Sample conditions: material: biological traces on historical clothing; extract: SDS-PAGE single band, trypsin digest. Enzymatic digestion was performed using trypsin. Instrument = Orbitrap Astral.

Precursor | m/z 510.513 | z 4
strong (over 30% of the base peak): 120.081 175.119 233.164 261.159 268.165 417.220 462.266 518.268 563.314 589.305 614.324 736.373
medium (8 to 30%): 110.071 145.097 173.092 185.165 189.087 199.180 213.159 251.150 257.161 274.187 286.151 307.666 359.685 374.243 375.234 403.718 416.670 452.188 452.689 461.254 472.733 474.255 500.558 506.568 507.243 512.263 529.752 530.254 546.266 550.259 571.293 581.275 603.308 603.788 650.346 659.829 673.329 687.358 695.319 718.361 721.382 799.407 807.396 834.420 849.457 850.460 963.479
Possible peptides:
* IFILHADHEQNASTSTVR (99%)
Modified residues: none
Molecular formula: C88H139N27O29
Matched intensity: 42%
Bonds covered: 11 of 17
Ions assigned:
  110.071 Imm-H
  120.081 Imm-F
  175.119 y1
  189.087 internal ST
  233.164 a2
  251.150 internal LH
  257.161 y2-NH3
  261.159 b2
  274.187 y2
  374.243 b3
  375.234 y3
  462.266 y4
  474.255 b8++
  563.314 y5
  650.346 y6
  659.829 b11++
  721.382 y7
  963.479 y9